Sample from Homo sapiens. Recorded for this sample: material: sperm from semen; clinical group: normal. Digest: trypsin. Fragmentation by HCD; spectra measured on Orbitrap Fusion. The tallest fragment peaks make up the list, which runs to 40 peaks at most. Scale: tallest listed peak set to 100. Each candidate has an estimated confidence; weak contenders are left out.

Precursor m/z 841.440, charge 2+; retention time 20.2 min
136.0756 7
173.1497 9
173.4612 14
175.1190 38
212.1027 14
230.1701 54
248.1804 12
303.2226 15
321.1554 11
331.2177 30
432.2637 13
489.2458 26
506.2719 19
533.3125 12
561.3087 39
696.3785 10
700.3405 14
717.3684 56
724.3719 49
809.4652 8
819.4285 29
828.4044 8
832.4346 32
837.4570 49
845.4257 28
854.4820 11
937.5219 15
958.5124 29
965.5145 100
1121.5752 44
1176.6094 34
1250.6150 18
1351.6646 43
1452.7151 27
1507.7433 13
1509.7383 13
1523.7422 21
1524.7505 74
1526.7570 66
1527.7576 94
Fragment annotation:
175.1190: y1
506.2719: y4
717.3684: y6
845.4257: y7
958.5124: y8
1121.5752: y9
1250.6150: y10
1351.6646: y11
331.2177: b1
432.2637: b2
561.3087: b3
724.3719: b4
837.4570: b5
965.5145: b6
1176.6094: b8
321.1554: y2-NH3
489.2458: y4-NH3
700.3405: y6-NH3
828.4044: y7-NH3
303.2226: a1
533.3125: a3
696.3785: a4
809.4652: a5
937.5219: a6
832.4346: precursor-H2O^2+
212.1027: int(PN)
136.0756: imm(Y)
230.1701: whole tag
Peptide candidates: {"(+229.16)-TTEYLQPNPAYR": 0.99}
PTMs: a TMT 6/10/11-plex tag on the N-terminus
Elemental formula: C73[13C]4H117N18[15N]O23
Monoisotopic mass: 1680.8674 Da
Matched intensity: 68%
Bonds covered: 8 of 11
Protein: Endophilin-A3 (SH3GL3, Q99963)
Order not shown by the fragments: P7-N8, P9-Y11